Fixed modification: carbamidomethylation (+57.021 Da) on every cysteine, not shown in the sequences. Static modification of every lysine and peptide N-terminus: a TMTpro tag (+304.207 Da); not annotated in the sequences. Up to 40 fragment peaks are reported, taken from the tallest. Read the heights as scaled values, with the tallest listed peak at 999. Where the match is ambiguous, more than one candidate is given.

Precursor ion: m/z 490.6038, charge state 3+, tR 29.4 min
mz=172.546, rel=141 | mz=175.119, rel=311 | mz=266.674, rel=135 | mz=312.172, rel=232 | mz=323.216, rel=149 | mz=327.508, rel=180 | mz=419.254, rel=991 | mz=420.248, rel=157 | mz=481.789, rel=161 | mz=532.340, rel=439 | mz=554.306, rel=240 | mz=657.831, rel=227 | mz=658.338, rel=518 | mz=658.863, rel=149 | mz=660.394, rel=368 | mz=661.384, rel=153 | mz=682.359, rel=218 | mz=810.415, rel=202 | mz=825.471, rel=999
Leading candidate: NLQQQELHR
Estimated probability: 0.99
Mods: only the fixed ones
Share of listed intensity explained: 50%
From protein: Telomerase-binding protein EST1A (SMG6, Q86US8)
Location: 575-583
What each peak is: 419.254: b1+; 532.340: b2+; 660.394: b3+; 175.119: y1+; 554.306: y4+; 312.172: y2+; 682.359: y5+; 810.415: y6+

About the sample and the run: Species listed for the study: Homo sapiens and Bos taurus. Experimental condition: strain: Expi293; material: cell line tryptic peptides; treatment: Tris quench. The digestion used trypsin. For these measurements the instrument was Orbitrap Ascend and fragmentation was done by HCD.